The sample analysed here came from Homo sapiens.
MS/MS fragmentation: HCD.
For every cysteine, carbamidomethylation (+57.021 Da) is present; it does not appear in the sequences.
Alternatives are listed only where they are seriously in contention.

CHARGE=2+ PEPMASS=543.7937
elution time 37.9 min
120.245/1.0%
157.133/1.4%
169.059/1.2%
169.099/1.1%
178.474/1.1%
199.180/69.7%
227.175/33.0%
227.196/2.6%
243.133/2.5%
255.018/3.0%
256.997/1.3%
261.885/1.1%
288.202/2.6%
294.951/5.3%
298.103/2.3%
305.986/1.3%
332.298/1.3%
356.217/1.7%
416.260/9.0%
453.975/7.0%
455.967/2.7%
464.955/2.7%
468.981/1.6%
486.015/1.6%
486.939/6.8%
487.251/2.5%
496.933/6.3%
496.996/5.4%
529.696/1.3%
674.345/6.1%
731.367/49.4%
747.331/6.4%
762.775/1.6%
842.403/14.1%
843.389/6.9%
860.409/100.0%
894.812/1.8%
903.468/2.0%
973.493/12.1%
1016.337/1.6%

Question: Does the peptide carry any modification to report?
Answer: No modification to report.

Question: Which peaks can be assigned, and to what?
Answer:
288.202,y2 +RL
416.260,y3 +Q
674.345,y5 +EE
731.367,y6 +G
860.409,y7 +E
973.493,y8 +L
487.251,y8^2+
227.175,b2 +LL
356.217,b3 +E
842.403,y7-H2O
843.389,y7-NH3
199.180,a2
243.133,int. LE

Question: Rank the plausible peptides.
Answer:
1) LLEGEEQRL, almost certain, 99%

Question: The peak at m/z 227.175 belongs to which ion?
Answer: Identity of m/z 227.175: b2 - the first 2 residues (LL), charge 1+.

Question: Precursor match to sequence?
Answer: The calculated m/z is 543.7931, so the error is +1.1 ppm.

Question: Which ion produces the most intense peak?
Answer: Assignment for m/z 860.409: y7, i.e. the last 7 residues (EGEEQRL), charge 1+.

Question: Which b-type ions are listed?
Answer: b2 and b3.